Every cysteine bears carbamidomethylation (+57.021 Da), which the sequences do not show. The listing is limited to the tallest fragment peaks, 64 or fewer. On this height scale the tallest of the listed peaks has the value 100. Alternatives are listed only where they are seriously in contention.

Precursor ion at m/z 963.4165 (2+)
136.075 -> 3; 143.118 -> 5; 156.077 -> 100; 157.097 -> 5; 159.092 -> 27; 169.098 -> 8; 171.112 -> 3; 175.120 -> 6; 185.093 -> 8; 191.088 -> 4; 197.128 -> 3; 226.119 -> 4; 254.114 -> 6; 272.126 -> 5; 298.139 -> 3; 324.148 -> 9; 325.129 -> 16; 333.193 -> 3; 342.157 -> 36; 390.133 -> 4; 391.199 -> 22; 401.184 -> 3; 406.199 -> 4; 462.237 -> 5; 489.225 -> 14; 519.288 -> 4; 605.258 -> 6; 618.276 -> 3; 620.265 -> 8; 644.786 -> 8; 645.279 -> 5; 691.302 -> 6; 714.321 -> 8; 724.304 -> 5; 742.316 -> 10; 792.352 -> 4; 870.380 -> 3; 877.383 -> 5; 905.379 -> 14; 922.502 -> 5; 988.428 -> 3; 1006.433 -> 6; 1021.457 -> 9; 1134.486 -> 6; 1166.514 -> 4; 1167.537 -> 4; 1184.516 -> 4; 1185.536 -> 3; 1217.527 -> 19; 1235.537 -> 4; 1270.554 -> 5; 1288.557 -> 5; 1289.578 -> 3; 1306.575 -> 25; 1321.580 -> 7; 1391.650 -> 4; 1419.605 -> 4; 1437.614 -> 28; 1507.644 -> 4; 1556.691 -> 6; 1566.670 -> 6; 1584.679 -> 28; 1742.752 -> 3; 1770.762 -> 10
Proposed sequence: SPSFADHYTQTAMFWH
Match probability: 99%
PTMs: none
Formula: C89H116N22O25S
Backbone bonds with an ion: 13 of 15
Protein match: Catalase (katE, A0ABY3ZCM1)
Residues: 437-452
Peptide ends: one end was not made by the enzyme
Stretches of unproven order: S1-P2, A5-D6
Labelled peaks: imm(Y) 136.075; y1 156.077; a2 157.097; imm(W) 159.092; b2 185.093; b3-H2O 254.114; b3 272.126; y2-H2O 324.148; y2 342.157; b4-H2O 401.184; y3 489.225; b6 605.258; b11²⁺ 618.276; y4 620.265; b12-H2O²⁺ 644.786; b12-NH3²⁺ 645.279; y5 691.302; a7 714.321; b7-H2O 724.304; b7 742.316; y6 792.352; a8 877.383; b8 905.379; b9 1006.433; y8 1021.457; b10 1134.486; y9-H2O 1166.514; y9 1184.516; b11-H2O 1217.527; b11 1235.537; b12-H2O 1288.557; b12 1306.575; y10 1321.580; b13-H2O 1419.605; b13 1437.614; y12 1507.644; a14 1556.691; b14-H2O 1566.670; b14 1584.679; b15 1770.762

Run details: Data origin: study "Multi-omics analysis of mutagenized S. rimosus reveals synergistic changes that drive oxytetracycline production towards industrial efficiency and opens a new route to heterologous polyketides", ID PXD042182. The sample was taken from Streptomyces rimosus subsp. rimosus. Conditions of this sample: material: cells. Cleaved with trypsin. The experiment used Q Exactive HF as its mass spectrometer. Fragments with a clear isotope pattern were recalculated as singly charged ions.